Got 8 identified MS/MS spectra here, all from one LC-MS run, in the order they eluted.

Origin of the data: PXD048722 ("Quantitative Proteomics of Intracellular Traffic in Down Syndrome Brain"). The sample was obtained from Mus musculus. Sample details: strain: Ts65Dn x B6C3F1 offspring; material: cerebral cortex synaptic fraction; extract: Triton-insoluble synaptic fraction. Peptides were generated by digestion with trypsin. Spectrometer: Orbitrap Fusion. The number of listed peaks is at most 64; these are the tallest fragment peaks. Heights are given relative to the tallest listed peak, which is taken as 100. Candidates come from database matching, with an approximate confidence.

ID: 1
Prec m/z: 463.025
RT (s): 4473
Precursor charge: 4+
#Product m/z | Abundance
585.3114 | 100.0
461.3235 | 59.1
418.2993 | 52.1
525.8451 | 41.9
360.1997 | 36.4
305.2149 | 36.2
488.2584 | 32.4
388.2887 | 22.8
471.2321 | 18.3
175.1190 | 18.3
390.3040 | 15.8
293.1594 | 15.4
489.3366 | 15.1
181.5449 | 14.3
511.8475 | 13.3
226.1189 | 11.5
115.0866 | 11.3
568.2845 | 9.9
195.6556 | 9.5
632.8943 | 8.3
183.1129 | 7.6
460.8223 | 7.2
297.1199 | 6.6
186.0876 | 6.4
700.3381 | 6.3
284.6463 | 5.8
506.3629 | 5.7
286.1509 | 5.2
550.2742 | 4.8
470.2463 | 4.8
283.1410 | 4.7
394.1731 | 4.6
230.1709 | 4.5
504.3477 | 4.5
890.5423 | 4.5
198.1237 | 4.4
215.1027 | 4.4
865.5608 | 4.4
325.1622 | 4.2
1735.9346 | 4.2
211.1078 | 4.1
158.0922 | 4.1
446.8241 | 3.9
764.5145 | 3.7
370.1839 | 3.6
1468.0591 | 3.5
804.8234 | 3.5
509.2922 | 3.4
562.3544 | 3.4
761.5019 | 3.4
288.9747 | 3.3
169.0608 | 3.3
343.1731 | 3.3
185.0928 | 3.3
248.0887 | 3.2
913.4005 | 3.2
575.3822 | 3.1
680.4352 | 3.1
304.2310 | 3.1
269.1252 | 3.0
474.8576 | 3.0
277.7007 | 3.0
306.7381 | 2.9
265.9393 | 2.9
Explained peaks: 158.09 (y1-NH3+), 175.12 (y1+), 186.09 (internal QG), 198.12 (internal PQ-CO), 215.10 (internal VD), 226.12 (internal PQ), 283.14 (internal PQG), 284.65 (y5-NH3++), 286.15 (y2-NH3+), 293.16 (y5++), 305.21 (tag ion), 343.17 (y3-NH3+), 360.20 (y3+), 390.30 (a1+), 418.30 (b1+), 461.32 (b3++), 470.25 (y4-H2O+), 471.23 (y4-NH3+), 488.26 (y4+), 489.34 (b2+), 504.35 (internal AK[TMTpro]), 525.85 (b4++), 562.35 (internal K[TMTpro]E), 568.28 (y5-NH3+), 575.38 (b5++), 585.31 (y5+), 632.89 (b6++), 700.34 (y6+)
Assignment: [TMTpro]-IAK[TMTpro]EVDPQGQR
Probability: 0.99
Alternative assignments: none
Bond coverage: 9 of 10 | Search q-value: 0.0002 | Organism: Mus musculus | Precursor neutral mass: 1848.071 Da | Residues whose order the peaks leave open: G9-Q10

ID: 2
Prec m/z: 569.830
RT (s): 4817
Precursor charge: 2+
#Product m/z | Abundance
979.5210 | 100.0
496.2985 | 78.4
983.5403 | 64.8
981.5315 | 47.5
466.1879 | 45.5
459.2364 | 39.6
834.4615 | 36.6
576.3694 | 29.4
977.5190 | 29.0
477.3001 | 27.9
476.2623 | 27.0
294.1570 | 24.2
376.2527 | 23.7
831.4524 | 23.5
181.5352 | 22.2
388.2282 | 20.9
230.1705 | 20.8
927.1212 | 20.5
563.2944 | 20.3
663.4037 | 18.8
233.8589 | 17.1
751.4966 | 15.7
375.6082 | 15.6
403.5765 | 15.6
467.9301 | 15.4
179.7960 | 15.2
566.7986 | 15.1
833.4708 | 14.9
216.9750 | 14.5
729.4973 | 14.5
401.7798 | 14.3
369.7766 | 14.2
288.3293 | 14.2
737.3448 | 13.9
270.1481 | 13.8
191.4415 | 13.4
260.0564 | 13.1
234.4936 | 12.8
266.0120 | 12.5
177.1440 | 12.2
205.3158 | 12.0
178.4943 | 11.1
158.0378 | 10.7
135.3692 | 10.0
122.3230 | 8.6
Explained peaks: 376.25 (b1+), 459.24 (y4-NH3+), 476.26 (y4+), 477.30 (b2+), 563.29 (y5+), 576.37 (b3+), 663.40 (b4+)
Assignment: [TMTpro]-ATVSPGRF
Probability: 0.95
Alternative assignments: none
Bond coverage: 4 of 7 | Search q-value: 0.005 | Organism: Mus musculus | Precursor neutral mass: 1137.645 Da | Residues whose order the peaks leave open: P5-F8

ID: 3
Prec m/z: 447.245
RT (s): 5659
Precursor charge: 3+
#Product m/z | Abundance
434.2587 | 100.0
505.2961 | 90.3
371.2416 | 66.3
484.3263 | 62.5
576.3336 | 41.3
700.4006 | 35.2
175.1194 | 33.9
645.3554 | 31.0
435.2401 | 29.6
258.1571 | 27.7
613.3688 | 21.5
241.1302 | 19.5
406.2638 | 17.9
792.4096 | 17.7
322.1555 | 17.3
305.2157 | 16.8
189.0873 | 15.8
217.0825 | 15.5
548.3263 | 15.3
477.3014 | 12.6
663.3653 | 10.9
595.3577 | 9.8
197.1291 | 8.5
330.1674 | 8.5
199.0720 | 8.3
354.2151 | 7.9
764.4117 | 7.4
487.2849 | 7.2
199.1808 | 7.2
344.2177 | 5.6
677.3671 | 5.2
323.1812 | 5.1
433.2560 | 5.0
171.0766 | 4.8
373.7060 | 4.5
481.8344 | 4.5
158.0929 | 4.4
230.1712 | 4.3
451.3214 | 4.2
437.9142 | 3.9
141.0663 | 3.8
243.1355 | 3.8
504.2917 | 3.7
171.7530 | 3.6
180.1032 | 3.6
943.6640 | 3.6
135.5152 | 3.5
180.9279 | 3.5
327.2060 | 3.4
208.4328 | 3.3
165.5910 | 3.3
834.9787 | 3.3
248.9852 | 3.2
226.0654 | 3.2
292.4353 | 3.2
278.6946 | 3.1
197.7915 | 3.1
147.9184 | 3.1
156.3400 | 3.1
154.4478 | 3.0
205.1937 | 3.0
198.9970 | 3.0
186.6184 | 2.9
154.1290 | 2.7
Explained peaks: 158.09 (y1-NH3+), 175.12 (y1+), 189.09 (internal SE-CO), 199.07 (internal SE-H2O), 217.08 (internal SE), 243.14 (internal EL), 258.16 (y2-CH4SO+), 305.22 (tag ion), 322.16 (y2+), 330.17 (internal SEL), 371.24 (y3-CH4SO+), 406.26 (a1+), 434.26 (b1+), 435.24 (y3+), 477.30 (a2+), 484.33 (y4-CH4SO+), 487.28 (b2-H2O+), 505.30 (b2+), 548.33 (y4+), 576.33 (b3+), 613.37 (y5-CH4SO+), 645.36 (b4-H2O+), 663.37 (b4+), 677.37 (y5+), 700.40 (y6-CH4SO+), 764.41 (a5+), 792.41 (b5+)
Assignment: [TMTpro]-EAASELLM[Oxidation]R
Probability: 0.99
Alternative assignments: none
Bond coverage: 8 of 8 | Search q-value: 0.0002 | Organism: Mus musculus | Precursor neutral mass: 1338.713 Da | Residues whose order the peaks leave open: none

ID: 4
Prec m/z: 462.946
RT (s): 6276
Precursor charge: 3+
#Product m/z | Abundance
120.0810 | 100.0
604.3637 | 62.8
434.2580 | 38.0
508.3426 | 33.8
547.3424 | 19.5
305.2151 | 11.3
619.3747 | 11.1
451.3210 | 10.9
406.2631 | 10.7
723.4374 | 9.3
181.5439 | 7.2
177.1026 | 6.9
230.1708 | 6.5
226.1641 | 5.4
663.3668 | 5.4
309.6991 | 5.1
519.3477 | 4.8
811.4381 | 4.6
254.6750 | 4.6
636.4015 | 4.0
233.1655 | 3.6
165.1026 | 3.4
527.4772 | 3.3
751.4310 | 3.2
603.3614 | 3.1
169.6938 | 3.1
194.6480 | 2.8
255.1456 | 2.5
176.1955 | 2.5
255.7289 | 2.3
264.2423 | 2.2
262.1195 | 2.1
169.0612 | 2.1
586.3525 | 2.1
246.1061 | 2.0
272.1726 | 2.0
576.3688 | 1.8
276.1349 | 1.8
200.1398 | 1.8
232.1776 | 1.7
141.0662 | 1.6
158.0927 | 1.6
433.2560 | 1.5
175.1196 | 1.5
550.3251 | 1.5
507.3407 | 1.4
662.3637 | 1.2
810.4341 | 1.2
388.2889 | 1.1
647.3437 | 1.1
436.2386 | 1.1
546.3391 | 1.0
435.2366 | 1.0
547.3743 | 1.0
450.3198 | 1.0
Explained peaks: 120.08 (Imm-F), 226.16 (y1++), 254.68 (y2++), 276.13 (internal FQ), 305.22 (tag ion), 406.26 (a1+), 434.26 (b1+), 451.32 (y1+), 508.34 (y2+), 519.35 (a2+), 547.34 (b2+), 576.37 (a3+), 586.35 (b3-H2O+), 604.36 (b3+), 619.37 (y3-NH3+), 636.40 (y3+), 723.44 (a4+), 751.43 (b4+)
Assignment: [TMTpro]-ELGFQGK[TMTpro]
Probability: 0.98
Alternative assignments: none
Bond coverage: 6 of 6 | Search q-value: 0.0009 | Organism: Mus musculus | Precursor neutral mass: 1385.816 Da | Residues whose order the peaks leave open: none

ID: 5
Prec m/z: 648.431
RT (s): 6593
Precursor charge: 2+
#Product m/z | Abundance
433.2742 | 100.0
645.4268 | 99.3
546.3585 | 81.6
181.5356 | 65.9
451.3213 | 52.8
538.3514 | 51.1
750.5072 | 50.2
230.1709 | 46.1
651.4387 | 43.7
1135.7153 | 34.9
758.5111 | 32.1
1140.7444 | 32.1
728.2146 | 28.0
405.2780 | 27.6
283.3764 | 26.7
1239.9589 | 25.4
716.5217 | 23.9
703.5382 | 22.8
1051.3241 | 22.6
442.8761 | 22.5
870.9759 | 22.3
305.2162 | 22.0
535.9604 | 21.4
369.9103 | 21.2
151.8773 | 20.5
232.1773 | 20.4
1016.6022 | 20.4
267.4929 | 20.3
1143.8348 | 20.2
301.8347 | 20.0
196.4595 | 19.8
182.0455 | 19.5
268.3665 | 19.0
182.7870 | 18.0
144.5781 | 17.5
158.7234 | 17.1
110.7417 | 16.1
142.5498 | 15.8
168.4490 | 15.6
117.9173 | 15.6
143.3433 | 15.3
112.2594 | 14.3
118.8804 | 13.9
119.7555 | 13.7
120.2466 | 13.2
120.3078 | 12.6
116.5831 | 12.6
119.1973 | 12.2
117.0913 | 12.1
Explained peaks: 305.22 (tag ion), 405.28 (a2+), 433.27 (b2+), 451.32 (y1+), 538.35 (y2+), 546.36 (b3+), 645.43 (b4+), 651.44 (y3+), 750.51 (y4+), 758.51 (b5+)
Assignment: [TMTpro]-GAIVLSK[TMTpro]
Probability: 0.95
Alternative assignments: none
Bond coverage: 5 of 6 | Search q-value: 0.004 | Precursor neutral mass: 1294.847 Da | Residues whose order the peaks leave open: G1-A2

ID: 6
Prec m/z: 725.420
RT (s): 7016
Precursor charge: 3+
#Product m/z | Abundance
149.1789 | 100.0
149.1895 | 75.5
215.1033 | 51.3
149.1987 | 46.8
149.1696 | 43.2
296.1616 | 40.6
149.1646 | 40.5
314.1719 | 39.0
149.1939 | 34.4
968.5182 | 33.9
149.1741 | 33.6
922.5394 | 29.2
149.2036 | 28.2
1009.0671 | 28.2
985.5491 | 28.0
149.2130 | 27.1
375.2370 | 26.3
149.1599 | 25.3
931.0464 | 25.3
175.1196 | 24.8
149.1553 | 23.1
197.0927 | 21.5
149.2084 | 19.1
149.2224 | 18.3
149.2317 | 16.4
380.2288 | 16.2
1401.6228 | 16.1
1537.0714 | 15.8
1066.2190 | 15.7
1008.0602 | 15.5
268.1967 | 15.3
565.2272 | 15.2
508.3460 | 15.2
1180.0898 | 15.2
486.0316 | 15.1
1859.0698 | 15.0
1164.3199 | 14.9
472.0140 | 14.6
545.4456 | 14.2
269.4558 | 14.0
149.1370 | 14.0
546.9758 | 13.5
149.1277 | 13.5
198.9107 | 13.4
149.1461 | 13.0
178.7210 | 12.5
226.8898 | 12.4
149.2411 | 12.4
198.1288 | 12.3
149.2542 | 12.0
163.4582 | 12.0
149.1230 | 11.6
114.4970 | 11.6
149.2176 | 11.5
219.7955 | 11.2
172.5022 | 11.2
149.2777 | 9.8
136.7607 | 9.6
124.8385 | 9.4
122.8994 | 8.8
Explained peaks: 175.12 (y1+), 197.09 (b2-H2O+), 215.10 (b2+), 296.16 (b3-H2O+), 314.17 (b3+), 375.24 (y3+), 380.23 (y6++), 922.54 (y14-NH3++), 931.05 (y14++), 968.52 (y8-NH3+), 985.55 (y8+)
Assignment: [Acetyl]-ATVAATTK[TMTpro]VPEIRDVTR
Probability: 0.90
Alternative assignments: none
Bond coverage: 6 of 16 | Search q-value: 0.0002 | Organism: Mus musculus | Precursor neutral mass: 2173.238 Da | Residues whose order the peaks leave open: A1-T2, A4-V9, P10-E11, I12-D14, V15-T16

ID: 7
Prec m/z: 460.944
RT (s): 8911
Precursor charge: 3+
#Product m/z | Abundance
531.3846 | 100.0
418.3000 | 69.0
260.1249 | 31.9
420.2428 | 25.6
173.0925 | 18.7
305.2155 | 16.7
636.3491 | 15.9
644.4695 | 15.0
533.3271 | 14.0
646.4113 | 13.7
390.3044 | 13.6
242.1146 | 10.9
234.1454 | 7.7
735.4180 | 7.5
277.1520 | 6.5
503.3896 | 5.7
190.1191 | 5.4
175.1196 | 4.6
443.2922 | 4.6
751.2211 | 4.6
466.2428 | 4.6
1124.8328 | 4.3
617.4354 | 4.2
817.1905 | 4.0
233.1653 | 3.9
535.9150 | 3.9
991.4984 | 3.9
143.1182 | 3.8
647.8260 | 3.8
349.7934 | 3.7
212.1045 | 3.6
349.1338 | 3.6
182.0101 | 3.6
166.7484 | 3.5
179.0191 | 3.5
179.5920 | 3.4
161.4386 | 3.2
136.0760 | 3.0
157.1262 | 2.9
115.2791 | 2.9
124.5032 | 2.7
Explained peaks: 136.08 (Imm-Y), 175.12 (y1+), 305.22 (tag ion), 420.24 (b1+), 466.24 (y3+), 533.33 (b2+), 636.35 (y5+), 646.41 (b3+), 735.42 (y6+)
Assignment: [TMTpro]-DLLVGIYQR
Probability: 0.99
Alternative assignments: none
Bond coverage: 6 of 8 | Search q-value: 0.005 | Organism: Mus musculus | Precursor neutral mass: 1379.810 Da | Residues whose order the peaks leave open: G5-I6, Y7-Q8

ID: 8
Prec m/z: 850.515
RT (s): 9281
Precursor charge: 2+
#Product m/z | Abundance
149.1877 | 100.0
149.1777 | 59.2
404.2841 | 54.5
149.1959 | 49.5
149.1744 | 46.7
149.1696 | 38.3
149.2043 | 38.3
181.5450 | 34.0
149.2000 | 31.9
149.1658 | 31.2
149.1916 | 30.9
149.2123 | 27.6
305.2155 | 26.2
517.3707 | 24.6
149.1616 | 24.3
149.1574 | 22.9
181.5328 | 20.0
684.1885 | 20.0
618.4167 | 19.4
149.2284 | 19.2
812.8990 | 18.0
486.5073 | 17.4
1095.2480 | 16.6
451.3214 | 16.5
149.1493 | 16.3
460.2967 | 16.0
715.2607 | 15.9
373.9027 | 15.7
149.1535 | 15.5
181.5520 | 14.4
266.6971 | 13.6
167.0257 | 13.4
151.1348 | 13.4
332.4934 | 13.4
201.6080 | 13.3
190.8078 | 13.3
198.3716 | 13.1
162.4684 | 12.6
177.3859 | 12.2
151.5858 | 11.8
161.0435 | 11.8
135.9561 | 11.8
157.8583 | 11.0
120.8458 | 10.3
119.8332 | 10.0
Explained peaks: 305.22 (tag ion), 404.28 (b1+), 451.32 (y1+), 517.37 (b2+), 618.42 (b3+)
Assignment: [TMTpro]-VITAFNEGLK[TMTpro]
Probability: 0.90
Alternative assignments: none
Bond coverage: 4 of 9 | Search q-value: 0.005 | Precursor neutral mass: 1699.015 Da | Residues whose order the peaks leave open: A4-L9